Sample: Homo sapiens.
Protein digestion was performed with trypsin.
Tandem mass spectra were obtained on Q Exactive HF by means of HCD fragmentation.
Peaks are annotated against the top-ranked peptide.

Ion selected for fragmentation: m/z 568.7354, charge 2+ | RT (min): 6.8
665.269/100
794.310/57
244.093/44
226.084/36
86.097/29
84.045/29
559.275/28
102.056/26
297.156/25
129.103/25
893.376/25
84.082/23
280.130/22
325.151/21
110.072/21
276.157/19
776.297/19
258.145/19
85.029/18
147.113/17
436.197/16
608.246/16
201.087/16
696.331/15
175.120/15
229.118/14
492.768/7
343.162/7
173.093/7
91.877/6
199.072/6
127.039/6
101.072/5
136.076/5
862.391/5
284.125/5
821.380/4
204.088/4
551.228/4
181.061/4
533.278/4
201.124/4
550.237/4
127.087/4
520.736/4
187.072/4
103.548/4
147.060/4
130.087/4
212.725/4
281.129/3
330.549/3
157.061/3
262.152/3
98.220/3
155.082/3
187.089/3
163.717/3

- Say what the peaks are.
  84.045 = E-H2O immonium, 102.056 = a1, 175.120 = y1, 187.072 = EG internal, 201.124 = VE-CO internal, 226.084 = b2-H2O, 229.118 = VE internal, 244.093 = b2, 262.152 = y2, 325.151 = b3-H2O, 343.162 = b3, 436.197 = y3, 551.228 = y4, 608.246 = y5, 665.269 = y6, 776.297 = y7-H2O, 794.310 = y7, 893.376 = y8

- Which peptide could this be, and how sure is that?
  ENVEGGDC[+71.0371]SR (secure)